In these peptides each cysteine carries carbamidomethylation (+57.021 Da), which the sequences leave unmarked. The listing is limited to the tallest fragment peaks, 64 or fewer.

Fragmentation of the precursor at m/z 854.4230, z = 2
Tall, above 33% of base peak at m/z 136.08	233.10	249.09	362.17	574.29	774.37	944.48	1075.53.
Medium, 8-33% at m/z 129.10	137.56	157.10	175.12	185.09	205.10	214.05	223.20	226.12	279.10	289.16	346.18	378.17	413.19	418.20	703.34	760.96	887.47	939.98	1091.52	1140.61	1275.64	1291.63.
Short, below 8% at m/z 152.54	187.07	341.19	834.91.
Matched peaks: y1 +R at 175.12, y2 +N at 289.16, y3 +E at 418.20, y5 +GV at 574.29, y6 +E at 703.34, y7 +A at 774.37, y9 +GL at 944.48, y10 +M at 1075.53, y12 +SL at 1275.64, b2 +TM(ox) at 249.09, b3 +L at 362.17, b2-CH4SO at 185.09, int(GV-CO) at 129.10, int(GV) at 157.10, int(EG) at 187.07
Rank 1: TM(ox)LASLMGLAEGVENR
Chance of being right: 70%
Other possibilities: TMLASLM(ox)GLAEGVENR [30%]
These differ only in where the modification sits.
Observed mass: 1706.831 Da

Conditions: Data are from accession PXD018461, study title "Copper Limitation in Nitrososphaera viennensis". The sample comes from Nitrososphaera viennensis EN76. Conditions of this sample: strain: EN76; material: cells; treatment: copper limitation (TETA chelator); time: 13 days; extract: TRIzol protein extract. Protein cleavage by trypsin. Recorded on Q Exactive Plus. Fragment m/z values are singly charged equivalents where a charge could be assigned, and as recorded otherwise.